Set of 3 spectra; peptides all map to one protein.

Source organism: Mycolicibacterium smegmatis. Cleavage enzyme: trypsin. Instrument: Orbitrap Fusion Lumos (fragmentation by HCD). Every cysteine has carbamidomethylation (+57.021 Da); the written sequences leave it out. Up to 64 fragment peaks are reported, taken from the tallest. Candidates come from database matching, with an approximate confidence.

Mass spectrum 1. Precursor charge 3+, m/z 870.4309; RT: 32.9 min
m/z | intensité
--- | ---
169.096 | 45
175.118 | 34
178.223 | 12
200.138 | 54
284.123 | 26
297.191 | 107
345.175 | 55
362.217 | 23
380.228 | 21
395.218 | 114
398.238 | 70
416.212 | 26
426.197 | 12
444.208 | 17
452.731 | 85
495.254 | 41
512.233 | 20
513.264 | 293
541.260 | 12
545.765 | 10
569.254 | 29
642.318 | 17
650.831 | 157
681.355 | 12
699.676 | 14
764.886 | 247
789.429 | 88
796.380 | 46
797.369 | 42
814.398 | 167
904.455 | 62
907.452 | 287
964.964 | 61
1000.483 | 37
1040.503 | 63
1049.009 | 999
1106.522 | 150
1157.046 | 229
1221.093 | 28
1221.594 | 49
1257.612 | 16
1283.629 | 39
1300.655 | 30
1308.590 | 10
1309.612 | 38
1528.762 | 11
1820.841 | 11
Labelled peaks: 175.12 (y1 +R), 789.43 (y7), 395.22 (y7++), 904.46 (y8 +D), 452.73 (y8++), 545.77 (y10++ +AD), 1300.66 (y12 +PL), 650.83 (y12++), 1528.76 (y14 +VE), 764.89 (y14++), 907.45 (y17++ +LGD), 964.96 (y18++ +D), 1000.48 (y19++ +A), 1049.01 (y20++ +P), 1106.52 (y21++ +D), 1157.05 (y22++ +T), 1221.09 (y23++ +K), 814.40 (y23+++), 169.10 (b2 +PA), 297.19 (b3 +K), 398.24 (b4 +T), 513.26 (b5 +D), 681.36 (b7 +PA), 796.38 (b8 +D), 541.26 (b11++ +LGD), 1309.61 (b13 +VE), 1820.84 (b18), 1283.63 (y12-NH3), 642.32 (y12-NH3++), 380.23 (b4-H2O), 495.25 (b5-H2O), 200.14 (internal AK), 284.12 (internal DPA), 345.18 (internal KTD), 416.21 (internal AKTD), 512.23 (internal PLADD), 569.25 (internal PADLGD), 1221.59 (y23++ 13C)
Hits: {"PAKTDPADLGDVEPLADDTASQARR": "99%"}

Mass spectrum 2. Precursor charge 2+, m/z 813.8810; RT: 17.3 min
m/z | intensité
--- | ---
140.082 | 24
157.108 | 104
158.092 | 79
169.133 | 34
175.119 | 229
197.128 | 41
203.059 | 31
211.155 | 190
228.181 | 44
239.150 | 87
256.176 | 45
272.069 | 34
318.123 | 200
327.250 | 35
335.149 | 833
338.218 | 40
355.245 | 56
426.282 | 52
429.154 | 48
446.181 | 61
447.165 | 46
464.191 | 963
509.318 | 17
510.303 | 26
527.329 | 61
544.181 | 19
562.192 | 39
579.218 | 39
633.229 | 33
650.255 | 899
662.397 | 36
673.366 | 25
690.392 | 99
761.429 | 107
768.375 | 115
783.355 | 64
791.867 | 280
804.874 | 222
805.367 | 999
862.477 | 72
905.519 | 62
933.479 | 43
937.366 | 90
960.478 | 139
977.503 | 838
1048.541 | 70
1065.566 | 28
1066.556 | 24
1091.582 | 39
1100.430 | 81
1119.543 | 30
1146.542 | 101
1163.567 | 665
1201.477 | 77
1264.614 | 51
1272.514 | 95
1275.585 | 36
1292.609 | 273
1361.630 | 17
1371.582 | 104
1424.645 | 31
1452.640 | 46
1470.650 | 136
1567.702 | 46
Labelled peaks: 175.12 (y1 +R), 335.15 (y2 +C), 464.19 (y3 +E), 579.22 (y4 +D), 650.26 (y5 +A), 937.37 (y8 +ATD), 1100.43 (y9 +Y), 1201.48 (y10 +T), 1272.51 (y11 +A), 1371.58 (y12 +V), 1470.65 (y13 +V), 256.18 (b2 +RV), 355.25 (b3 +V), 426.28 (b4 +A), 527.33 (b5 +T), 690.39 (b6 +Y), 761.43 (b7 +A), 862.48 (b8 +T), 977.50 (b9 +D), 1048.54 (b10 +A), 1163.57 (b11 +D), 1292.61 (b12 +E), 1452.64 (b13 +C), 157.11 (y1-H2O), 158.09 (y1-NH3), 318.12 (y2-NH3), 446.18 (y3-H2O), 447.17 (y3-NH3), 562.19 (y4-NH3), 633.23 (y5-NH3), 239.15 (b2-NH3), 338.22 (b3-NH3), 509.32 (b5-H2O), 510.30 (b5-NH3), 673.37 (b6-NH3), 960.48 (b9-NH3), 1146.54 (b11-NH3), 1275.59 (b12-NH3), 228.18 (a2), 327.25 (a3), 662.40 (a6), 1264.61 (a12), 1424.65 (a13), 804.87 (precursor-H2O++), 805.37 (precursor-NH3++)
Hits: {"RVVATYATDADECR": "99%"}

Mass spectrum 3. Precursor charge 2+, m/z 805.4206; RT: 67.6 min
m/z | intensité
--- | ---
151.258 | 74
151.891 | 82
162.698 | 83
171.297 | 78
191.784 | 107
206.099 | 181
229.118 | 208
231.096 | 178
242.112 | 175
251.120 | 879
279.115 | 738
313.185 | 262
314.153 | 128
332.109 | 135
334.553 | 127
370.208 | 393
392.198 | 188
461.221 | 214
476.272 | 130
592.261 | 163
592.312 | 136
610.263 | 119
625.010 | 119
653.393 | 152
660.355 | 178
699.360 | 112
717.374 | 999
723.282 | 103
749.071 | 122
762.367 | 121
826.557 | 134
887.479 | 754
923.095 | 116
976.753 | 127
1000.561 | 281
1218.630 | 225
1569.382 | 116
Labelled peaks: 476.27 (y4), 660.36 (y6 +PS), 717.37 (y7 +G), 887.48 (y9 +GI), 1000.56 (y10 +L), 1218.63 (y12 +SM), 279.12 (b2 +MF), 392.20 (b3 +L), 610.26 (b5 +SM), 229.12 (y2-H2O), 699.36 (y7-H2O), 461.22 (b4-H2O), 592.26 (b5-H2O), 762.37 (b7-H2O), 251.12 (a2), 231.10 (internal TE), 242.11 (internal GPS), 313.19 (internal PSK), 370.21 (internal GPSK)
Hits: {"MFLSMLGIGPSKTEV": "99%"}

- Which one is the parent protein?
  Uncharacterized protein (MSMEI_5730, I7GFU6).

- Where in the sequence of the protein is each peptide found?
  PAKTDPADLGDVEPLADDTASQARR (2-26), RVVATYATDADECR (26-39), MFLSMLGIGPSKTEV (40-54).

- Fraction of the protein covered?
  Coverage: 53 of 54 residues, 98%.